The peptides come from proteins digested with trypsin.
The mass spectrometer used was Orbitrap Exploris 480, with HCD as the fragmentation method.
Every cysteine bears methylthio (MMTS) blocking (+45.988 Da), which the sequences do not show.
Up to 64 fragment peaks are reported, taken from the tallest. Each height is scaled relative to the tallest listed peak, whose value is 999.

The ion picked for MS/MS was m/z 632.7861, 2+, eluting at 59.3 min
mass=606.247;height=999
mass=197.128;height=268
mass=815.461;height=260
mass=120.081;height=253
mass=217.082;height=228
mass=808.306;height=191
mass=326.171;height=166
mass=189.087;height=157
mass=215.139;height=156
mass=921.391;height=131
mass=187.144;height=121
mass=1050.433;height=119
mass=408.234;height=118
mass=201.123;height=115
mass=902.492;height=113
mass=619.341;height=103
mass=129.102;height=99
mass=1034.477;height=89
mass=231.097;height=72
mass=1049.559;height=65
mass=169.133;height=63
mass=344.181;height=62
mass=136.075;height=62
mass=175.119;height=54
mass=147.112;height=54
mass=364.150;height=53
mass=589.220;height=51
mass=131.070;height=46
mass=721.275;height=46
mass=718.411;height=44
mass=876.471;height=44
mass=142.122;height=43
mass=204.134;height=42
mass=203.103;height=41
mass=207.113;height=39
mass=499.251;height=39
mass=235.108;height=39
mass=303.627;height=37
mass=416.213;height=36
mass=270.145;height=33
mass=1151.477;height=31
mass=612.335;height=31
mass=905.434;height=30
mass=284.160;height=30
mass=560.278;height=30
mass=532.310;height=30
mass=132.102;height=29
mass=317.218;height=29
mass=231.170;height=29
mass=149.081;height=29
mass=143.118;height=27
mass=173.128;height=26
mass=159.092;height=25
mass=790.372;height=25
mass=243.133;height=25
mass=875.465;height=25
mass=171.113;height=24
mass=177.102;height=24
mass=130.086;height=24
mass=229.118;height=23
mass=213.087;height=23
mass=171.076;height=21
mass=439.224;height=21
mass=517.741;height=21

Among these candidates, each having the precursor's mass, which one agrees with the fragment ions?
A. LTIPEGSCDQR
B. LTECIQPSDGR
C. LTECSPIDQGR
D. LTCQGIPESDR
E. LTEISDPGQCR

Best fit: E
Looking at matched b and y ions, we get 4 for A, 6 for B, 6 for C, 4 for D and 10 for E.

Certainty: 99%
Interpreted peaks:
173.128 → internal-IS-CO
175.119 → y1
187.144 → a2
197.128 → b2-H2O
201.123 → internal-IS
203.103 → internal-TE-CO
213.087 → internal-DP
215.139 → b2
231.097 → internal-TE
243.133 → internal-EI
303.627 → y5 2+
326.171 → b3-H2O
344.181 → b3
589.220 → y5-NH3
606.247 → y5
721.275 → y6
808.306 → y7
921.391 → y8
1050.433 → y9
1151.477 → y10